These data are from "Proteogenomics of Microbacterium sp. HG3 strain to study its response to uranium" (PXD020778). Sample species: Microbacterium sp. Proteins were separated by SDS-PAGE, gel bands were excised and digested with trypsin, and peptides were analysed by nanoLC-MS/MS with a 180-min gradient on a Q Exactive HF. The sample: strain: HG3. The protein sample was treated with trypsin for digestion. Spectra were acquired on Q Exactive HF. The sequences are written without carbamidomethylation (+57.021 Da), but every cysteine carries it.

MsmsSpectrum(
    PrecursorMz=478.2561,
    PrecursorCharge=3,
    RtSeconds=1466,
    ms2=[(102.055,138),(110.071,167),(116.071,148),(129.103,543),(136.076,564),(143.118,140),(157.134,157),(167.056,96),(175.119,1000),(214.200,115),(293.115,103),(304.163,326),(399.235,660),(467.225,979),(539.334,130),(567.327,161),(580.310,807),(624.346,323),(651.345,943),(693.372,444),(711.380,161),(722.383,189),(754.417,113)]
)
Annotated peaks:
mz,ion
175.119,y1
304.163,y2
467.225,y3
580.310,y4
651.345,y5
722.383,y6
399.235,b3
567.327,b5
624.346,b6
711.380,b7
693.372,b7-H2O
539.334,a5
293.115,int(YE)
102.055,immonium E
136.076,immonium Y
Best match: RIEPAGSAALYER - 99%
Modified residues: none; Molecular formula: C62H101N19O20; Theoretical neutral mass: 1431.7470 Da; Error: -0.4 ppm; Intensity explained: 82%; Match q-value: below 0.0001; Measured neutral mass: 1431.746 Da